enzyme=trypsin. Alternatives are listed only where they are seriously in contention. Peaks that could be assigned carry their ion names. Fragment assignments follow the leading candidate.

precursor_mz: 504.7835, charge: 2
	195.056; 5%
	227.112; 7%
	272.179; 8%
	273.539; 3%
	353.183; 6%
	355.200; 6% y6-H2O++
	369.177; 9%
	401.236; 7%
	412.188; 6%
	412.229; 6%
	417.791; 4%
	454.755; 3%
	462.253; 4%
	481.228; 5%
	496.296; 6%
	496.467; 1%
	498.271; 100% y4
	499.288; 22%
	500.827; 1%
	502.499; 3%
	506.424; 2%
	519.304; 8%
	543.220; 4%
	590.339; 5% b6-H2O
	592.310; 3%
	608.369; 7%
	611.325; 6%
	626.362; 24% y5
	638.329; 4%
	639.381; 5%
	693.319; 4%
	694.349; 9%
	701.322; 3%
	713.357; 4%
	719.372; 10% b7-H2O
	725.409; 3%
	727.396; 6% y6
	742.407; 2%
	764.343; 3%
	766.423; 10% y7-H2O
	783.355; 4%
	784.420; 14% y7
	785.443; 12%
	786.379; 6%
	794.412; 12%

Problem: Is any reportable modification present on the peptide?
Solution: Yep: cyclisation to pyroglutamate on the N-terminus.

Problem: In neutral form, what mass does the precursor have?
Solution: Mass (neutral) 1007.552 Da, computed as (m/z − 1.00728) × 2.

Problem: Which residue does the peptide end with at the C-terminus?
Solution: R, arginine.

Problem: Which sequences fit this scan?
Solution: (pyro)-QIGTKPEPR - 0.95